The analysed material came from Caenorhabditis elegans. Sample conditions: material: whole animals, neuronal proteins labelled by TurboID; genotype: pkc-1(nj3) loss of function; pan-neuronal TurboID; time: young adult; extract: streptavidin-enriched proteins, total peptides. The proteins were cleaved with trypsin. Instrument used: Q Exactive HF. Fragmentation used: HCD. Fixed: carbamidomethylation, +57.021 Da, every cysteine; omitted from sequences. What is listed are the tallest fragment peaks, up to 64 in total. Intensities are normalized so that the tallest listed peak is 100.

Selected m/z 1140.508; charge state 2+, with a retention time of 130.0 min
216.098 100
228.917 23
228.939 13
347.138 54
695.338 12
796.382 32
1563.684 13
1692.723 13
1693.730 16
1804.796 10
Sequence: SQMIQEDDYNFITSFENAK (prob. 0.90)
Explained intensity: 84%; From protein: Probable V-type proton ATPase subunit H 2 (vha-15, Q22494); Protein's organism: Caenorhabditis elegans; Measured neutral mass: 2279.001 Da; Residues whose order the peaks leave open: S1-Q2, I4-Q5, D7-I12, S14-K19
Assigned peaks:
y6+	695.338
y7+	796.382
y13+	1563.684
y14+	1692.723
b2+	216.098
b3+	347.138
y14+ isotope	1693.730